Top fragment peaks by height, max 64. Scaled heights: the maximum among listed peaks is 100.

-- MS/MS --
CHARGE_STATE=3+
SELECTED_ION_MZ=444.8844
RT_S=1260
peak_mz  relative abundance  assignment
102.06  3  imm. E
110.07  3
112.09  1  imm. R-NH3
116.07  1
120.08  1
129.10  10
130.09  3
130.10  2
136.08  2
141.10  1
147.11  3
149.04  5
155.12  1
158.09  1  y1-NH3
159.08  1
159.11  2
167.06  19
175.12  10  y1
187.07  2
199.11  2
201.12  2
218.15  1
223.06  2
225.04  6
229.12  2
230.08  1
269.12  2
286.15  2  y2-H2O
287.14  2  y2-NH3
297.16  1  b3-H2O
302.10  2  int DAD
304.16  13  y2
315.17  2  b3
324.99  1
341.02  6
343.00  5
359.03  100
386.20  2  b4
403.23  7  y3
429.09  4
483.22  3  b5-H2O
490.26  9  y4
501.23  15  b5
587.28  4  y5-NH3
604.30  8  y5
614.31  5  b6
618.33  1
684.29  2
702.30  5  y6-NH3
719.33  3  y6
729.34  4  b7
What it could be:
1. KADADLDNSVER, 0.99
Elemental formula: C53H89N17O23 | Calculated monoisotopic mass: 1331.6317 Da | Error: -0.3 ppm | Cleavages seen: 9 of 11 | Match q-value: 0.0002 | Source protein: Soluble scavenger receptor cysteine-rich domain-containing protein SSC5D (LOC115573554, A0A671VY82) | Taxon: Sparus aurata

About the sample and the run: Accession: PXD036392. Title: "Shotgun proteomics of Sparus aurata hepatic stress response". Taxonomy: Sparus aurata. The proteins underwent trypsin digestion. The spectra were recorded on Q Exactive.